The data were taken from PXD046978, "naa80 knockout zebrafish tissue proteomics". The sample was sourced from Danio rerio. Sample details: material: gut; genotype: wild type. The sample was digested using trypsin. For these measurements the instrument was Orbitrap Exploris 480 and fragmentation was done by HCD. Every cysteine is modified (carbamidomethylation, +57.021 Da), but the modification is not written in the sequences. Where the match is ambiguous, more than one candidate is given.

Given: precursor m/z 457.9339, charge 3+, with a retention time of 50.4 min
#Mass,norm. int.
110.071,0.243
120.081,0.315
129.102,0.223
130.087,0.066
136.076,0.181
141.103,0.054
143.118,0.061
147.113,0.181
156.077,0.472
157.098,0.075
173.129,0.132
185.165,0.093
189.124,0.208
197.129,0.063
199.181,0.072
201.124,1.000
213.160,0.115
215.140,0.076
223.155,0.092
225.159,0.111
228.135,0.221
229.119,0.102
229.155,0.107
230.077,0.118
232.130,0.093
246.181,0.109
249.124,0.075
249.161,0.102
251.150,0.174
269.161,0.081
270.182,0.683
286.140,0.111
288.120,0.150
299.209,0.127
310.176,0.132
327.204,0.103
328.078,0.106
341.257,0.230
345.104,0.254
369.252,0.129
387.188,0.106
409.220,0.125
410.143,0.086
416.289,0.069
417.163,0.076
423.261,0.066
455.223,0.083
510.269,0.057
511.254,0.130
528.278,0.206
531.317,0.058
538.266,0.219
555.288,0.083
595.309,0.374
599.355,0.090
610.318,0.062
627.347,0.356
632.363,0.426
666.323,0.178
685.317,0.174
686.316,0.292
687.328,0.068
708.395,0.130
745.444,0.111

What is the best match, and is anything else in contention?
KEGVNVITDAVVK
Reliability: 0.99

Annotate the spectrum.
{"129.102": "y1-H2O", "130.087": "y1-NH3", "147.113": "y1", "173.129": "y3 2+", "229.155": "y2-NH3", "246.181": "y2", "270.182": "AVV internal", "286.140": "EGV internal", "288.120": "TDA internal", "327.204": "NVI internal", "387.188": "TDAV internal", "416.289": "y4", "510.269": "b5-H2O", "511.254": "b5-NH3", "528.278": "b5", "531.317": "y5", "599.355": "a6", "610.318": "b6-NH3", "627.347": "b6", "632.363": "y6", "745.444": "y7"}

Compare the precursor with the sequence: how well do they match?
The deviation from the calculated m/z of 457.9329 is +2.1 ppm.